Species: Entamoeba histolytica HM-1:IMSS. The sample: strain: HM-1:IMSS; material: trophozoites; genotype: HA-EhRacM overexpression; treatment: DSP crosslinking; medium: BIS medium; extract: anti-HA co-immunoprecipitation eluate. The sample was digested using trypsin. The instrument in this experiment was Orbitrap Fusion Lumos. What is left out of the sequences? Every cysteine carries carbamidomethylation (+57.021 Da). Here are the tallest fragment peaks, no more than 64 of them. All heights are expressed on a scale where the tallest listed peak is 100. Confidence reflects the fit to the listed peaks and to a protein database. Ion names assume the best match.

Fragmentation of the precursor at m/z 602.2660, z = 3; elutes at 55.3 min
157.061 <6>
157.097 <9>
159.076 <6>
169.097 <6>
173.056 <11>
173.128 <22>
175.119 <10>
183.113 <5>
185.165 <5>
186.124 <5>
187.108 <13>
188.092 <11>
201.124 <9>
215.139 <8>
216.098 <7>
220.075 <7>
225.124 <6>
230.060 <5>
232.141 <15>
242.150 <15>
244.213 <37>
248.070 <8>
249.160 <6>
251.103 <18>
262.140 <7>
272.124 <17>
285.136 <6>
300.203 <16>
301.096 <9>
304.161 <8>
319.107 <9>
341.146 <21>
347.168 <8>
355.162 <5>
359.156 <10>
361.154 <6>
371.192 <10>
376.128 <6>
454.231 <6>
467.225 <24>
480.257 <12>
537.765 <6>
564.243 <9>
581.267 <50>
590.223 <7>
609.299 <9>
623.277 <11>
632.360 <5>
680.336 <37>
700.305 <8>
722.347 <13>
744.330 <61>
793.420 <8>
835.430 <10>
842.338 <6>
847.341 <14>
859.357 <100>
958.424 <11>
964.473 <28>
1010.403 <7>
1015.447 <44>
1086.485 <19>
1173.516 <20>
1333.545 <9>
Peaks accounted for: 304.161 y2 +RE; 467.225 y3 +Y; 581.267 y4 +N; 744.330 y5 +Y; 859.357 y6 +D; 958.424 y7 +V; 1015.447 y8 +G; 1086.485 y9 +A; 1173.516 y10 +S; 1333.545 y11 +C; 173.056 b2 +GD; 272.124 b3 +V; 359.156 b4 +S; 564.243 y4-NH3; 842.338 y6-NH3; 341.146 b4-H2O; 454.231 b5-H2O; 157.097 int GV; 159.076 int SA; 169.097 int VS-H2O; 173.128 int SI-CO; 183.113 int SI-H2O; 187.108 int VS; 201.124 int SI; 216.098 int SAG; 220.075 int CS-CO; 230.060 int CS-H2O; 248.070 int CS; 301.096 int CSA-H2O; 319.107 int CSA; 361.154 int SIC; 376.128 int CSAG
Assignment: GDVSICSAGVDYNYRE
Chance of being right: 99%
PTMs: only the fixed ones; Share of listed intensity explained: 60%; Bonds covered: 13 of 15; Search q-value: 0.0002; Protein match: lysozyme (EHI_096570, C4LWG9); Location: 197-212; Protein's organism: Entamoeba histolytica; Measured neutral mass: 1803.776 Da; Order not fixed by the main ion series: G1-D2, R15-E16